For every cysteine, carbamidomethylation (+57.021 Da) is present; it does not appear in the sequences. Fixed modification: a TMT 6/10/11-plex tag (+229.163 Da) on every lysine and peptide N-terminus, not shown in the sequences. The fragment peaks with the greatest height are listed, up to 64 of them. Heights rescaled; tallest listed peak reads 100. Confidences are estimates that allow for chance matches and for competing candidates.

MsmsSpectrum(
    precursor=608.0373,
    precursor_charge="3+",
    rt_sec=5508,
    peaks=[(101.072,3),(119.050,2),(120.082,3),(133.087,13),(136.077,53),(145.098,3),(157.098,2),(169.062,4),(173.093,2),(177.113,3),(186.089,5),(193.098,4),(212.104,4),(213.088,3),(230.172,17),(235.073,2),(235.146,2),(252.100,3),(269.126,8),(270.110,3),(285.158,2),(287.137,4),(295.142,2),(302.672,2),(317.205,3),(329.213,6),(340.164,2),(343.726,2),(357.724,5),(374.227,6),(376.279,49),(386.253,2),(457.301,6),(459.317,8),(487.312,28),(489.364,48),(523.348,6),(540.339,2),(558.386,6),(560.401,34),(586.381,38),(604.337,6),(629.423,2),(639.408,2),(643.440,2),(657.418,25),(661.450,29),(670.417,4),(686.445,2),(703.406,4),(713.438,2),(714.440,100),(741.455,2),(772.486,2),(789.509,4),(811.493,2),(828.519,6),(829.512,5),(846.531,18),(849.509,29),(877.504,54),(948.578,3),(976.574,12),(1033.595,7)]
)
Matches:
- SGLVAGYVGQTALK: 0.99
Modified residues: only the fixed ones
Precursor mass error: +7.4 ppm
Bond coverage: 13 of 13
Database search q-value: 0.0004
From protein: AAA ATPase central domain protein (Dhaf_3309, B8G2H7)
Organism: Desulfitobacterium hafniense
Measured neutral mass: 1821.090 Da
Stretches of unproven order: none
Peaks accounted for:
101.072,imm. Q
136.077,imm. Y
145.098,TA-CO internal
157.098,VG internal
173.093,TA internal
186.089,GQ internal
230.172,tag ion
269.126,GQT-H2O internal
285.158,VGQ internal
287.137,GQT internal
317.205,b(1)
374.227,b(2)
376.279,y(1)
386.253,y(5)-H2O²⁺
459.317,a(3)
487.312,b(3)
489.364,y(2)
558.386,a(4)
560.401,y(3)
586.381,b(4)
629.423,a(5)
639.408,b(5)-H2O
643.440,y(4)-H2O
657.418,b(5)
661.450,y(4)
686.445,a(6)
714.440,b(6)
772.486,y(5)-NH3
789.509,y(5)
828.519,y(6)-H2O
829.512,y(6)-NH3
846.531,y(6)
849.509,a(7)
877.504,b(7)
948.578,a(8)
976.574,b(8)
1033.595,b(9)

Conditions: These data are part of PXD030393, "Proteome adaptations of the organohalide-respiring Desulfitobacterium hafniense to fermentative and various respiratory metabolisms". The biological material was derived from Desulfitobacterium hafniense DCB-2. Cleaved with trypsin. Precursors were fragmented using HCD; instrument: Orbitrap Fusion Lumos.